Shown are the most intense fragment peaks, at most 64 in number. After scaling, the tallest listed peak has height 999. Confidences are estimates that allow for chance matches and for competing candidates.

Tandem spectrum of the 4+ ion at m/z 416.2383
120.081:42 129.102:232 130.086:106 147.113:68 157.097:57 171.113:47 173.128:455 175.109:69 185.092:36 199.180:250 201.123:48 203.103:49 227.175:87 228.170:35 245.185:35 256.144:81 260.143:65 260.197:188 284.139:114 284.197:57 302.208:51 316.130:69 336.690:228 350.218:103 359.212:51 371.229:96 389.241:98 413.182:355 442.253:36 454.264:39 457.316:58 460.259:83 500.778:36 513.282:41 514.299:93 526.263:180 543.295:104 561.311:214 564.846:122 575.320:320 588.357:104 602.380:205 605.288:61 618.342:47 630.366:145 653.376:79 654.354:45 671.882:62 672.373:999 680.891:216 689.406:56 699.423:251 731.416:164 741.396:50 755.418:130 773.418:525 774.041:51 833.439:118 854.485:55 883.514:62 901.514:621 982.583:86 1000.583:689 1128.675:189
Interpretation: SLTTMKVKTPWELK
Est. probability: 0.99
Modifications: none
Theoretical neutral mass: 1660.9222 Da
Precursor mass error: +1.1 ppm
Backbone bonds with an ion: 12 of 13
Measured neutral mass: 1660.924 Da
Stretches of unproven order: S1-L2
What each peak is:
mz,ion
147.113,y1
260.197,y2
389.241,y3
575.320,y4
672.373,y5
336.690,y5^2
773.418,y6
901.514,y7
1000.583,y8
1128.675,y9
564.846,y9^2
630.366,y10^2
680.891,y11^2
454.264,y11^3
731.416,y12^2
201.123,b2
129.102,y1-18
130.086,y1-17
371.229,y3-18
654.354,y5-18
755.418,y6-18
883.514,y7-18
442.253,y7-18^2
982.583,y8-18
671.882,y11-18^2
173.128,a2
175.109,internal TT-28
185.092,internal TT-18
203.103,internal TT
228.170,internal KV
256.144,internal PW-28
260.143,internal MK
284.139,internal PW
316.130,internal WE
359.212,internal MKV
413.182,internal PWE
457.316,internal KVKT
460.259,internal TMKV
513.282,internal KTPW
526.263,internal PWEL

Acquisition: The material is from Mus musculus. This study follows the proteome of the mouse mandible (dentary) through post-mortem time to see which cellular pathways persist or change after death. Dentaries from adult male mice kept at 21 °C after death were collected at 1, 3, 6, 24, 96, 168 and 720 h post-mortem, with three or four dentaries per time point, and compared by label-free spectral counting. Proteins were proteolysed with trypsin. Mass spectrometer: Q Exactive.